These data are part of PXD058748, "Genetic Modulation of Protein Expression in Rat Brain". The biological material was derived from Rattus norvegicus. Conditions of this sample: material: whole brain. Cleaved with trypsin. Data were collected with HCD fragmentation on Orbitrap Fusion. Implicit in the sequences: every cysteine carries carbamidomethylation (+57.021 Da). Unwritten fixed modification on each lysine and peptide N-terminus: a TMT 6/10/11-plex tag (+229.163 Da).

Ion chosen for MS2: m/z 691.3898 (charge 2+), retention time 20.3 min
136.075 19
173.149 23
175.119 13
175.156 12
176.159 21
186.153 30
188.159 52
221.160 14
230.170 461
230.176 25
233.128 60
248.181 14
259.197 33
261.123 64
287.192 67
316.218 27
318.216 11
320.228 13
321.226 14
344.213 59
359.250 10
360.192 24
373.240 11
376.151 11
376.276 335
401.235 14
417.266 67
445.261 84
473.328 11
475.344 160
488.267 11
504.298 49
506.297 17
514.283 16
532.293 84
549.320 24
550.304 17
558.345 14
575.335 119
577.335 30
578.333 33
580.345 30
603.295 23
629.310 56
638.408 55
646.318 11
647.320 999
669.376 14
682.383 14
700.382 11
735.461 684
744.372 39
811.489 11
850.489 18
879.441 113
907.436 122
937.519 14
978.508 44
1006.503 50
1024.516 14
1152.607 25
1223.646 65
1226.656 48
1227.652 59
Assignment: GGTSDPYVK, high, 99%
Mods: only the fixed ones | Precursor mass error: -0.3 ppm | Matched intensity: 82%
Ions assigned:
| m/z | ion |
|---|---|
| 376.276 | y1 |
| 475.344 | y2 |
| 638.408 | y3 |
| 735.461 | y4 |
| 850.489 | y5 |
| 937.519 | y6 |
| 287.192 | b1 |
| 344.213 | b2 |
| 445.261 | b3 |
| 532.293 | b4 |
| 647.320 | b5 |
| 744.372 | b6 |
| 907.436 | b7 |
| 1006.503 | b8 |
| 359.250 | y1-NH3 |
| 514.283 | b4-H2O |
| 629.310 | b5-H2O |
| 259.197 | a1 |
| 316.218 | a2 |
| 417.266 | a3 |
| 504.298 | a4 |
| 879.441 | a7 |
| 978.508 | a8 |
| 682.383 | p-H2O²⁺ |
| 233.128 | internal PY-CO |
| 261.123 | internal PY |
| 360.192 | internal PYV |
| 376.151 | internal DPY |
| 136.075 | imm. Y |
| 230.170 | cleaved tag |